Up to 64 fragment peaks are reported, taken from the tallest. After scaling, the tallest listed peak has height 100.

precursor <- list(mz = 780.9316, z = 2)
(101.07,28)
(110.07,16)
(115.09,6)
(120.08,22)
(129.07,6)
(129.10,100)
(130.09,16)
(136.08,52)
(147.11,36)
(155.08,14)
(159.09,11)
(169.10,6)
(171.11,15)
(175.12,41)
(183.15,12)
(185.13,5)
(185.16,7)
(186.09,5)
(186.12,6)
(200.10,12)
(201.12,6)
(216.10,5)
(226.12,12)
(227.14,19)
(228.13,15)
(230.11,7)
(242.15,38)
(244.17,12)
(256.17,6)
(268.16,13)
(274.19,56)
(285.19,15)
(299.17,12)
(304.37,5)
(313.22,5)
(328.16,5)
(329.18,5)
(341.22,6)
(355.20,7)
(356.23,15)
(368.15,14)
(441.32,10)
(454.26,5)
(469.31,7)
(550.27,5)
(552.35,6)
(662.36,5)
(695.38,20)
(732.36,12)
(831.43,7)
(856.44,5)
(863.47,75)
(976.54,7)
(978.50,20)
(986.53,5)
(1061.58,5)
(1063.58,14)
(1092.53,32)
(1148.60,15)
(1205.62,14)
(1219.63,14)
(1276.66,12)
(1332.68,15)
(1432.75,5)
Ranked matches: {"KGVAINFVTNQDVR": 0.99}
Chemical formula: C68H113N21O21
Calculated monoisotopic mass: 1559.8420 Da
Precursor mass error: +4.3 ppm
Share of listed intensity explained: 35%
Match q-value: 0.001
Observed mass: 1559.849 Da
Interpreted peaks:
imm. Q	101.07
imm. F	120.08
b2-NH3	169.10
y1	175.12
b2	186.12
internal GVA	228.13
b3-NH3	268.16
y2	274.19
b3	285.19
internal AIN	299.17
internal GVAI	341.22
b4	356.23
a5	441.32
b5	469.31
y6	732.36
y7	831.43
y8	978.50
y9	1092.53
y10	1205.62
y11	1276.66
y13	1432.75

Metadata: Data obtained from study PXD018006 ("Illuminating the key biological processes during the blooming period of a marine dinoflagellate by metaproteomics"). Sampled organism(s): Prorocentrum donghaiense. Metaproteomic comparison of field-collected cells of the bloom-forming marine dinoflagellate Prorocentrum donghaiense at non-bloom, mid-bloom and late-bloom stages, asking how high biomass growth is sustained under low CO2 and inorganic nutrients. The deposited runs appear to be high-pH fractions of peptide samples. The digesting enzyme was trypsin. Note that the data were acquired on Q Exactive HF with HCD fragmentation.